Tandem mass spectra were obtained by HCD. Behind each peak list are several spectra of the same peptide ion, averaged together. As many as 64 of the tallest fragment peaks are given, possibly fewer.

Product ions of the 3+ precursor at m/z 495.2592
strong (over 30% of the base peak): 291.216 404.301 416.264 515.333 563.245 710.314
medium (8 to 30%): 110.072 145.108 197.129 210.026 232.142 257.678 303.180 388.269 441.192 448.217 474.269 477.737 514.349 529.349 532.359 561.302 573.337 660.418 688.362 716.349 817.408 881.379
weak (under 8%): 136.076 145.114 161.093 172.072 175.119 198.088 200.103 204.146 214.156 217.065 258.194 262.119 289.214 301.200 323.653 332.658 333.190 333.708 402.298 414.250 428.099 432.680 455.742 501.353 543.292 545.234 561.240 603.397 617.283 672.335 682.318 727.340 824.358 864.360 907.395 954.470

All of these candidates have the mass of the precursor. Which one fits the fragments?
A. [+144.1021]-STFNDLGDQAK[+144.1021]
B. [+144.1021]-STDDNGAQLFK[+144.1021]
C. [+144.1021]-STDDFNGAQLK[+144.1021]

Final answer: C, [+144.1021]-STDDFNGAQLK[+144.1021]. Matched b and y fragment ions: 4 for A, 5 for B and 12 for C.

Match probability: 0.99
Matched peaks: 563.245: b4, 291.216: y1, 404.301: y2, 515.333: y3-NH3, 710.314: b5, 448.217: b3, 532.359: y3, 881.379: b7, 514.349: y3-H2O, 145.108: cleaved tag, 660.418: y5, 232.142: b1, 824.358: b6, 545.234: b4-H2O, 603.397: y4, 682.318: a5, 333.190: b2, 172.072: internal NG, 262.119: internal FN, 200.103: internal AQ, 864.360: b7-NH3, 204.146: a1